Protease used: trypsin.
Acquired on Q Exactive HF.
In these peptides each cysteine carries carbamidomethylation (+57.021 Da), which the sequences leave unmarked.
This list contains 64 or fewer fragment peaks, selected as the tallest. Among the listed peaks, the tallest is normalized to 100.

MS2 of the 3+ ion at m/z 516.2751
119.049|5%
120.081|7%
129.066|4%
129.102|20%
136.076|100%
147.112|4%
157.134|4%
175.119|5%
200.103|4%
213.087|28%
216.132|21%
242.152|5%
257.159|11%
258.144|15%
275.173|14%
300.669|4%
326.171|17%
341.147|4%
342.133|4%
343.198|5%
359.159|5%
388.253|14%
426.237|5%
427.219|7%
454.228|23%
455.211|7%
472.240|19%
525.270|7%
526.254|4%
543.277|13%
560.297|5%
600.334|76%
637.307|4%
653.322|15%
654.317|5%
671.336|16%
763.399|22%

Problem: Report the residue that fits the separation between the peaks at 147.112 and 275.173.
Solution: gap=128.061; residue=glutamine (Q); residue mass=128.059

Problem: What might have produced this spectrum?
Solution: QTEIAQIYPDIQK
Reliability: 99%
Could also be: -

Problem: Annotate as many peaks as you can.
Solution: {"y1": 147.112, "y2": 275.173, "y3": 388.253, "y5": 600.334, "y5 2+": 300.669, "y6": 763.399, "b3": 359.159, "b4": 472.240, "b5": 543.277, "b6": 671.336, "y1-H2O": 129.102, "y2-H2O": 257.159, "y2-NH3": 258.144, "b2-NH3": 213.087, "b3-H2O": 341.147, "b3-NH3": 342.133, "b4-H2O": 454.228, "b4-NH3": 455.211, "b5-H2O": 525.270, "b5-NH3": 526.254, "b6-H2O": 653.322, "b6-NH3": 654.317, "AQ internal": 200.103, "QI internal": 242.152, "PDI internal": 326.171, "Y immonium": 136.076}

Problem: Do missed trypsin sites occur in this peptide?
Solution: No, none.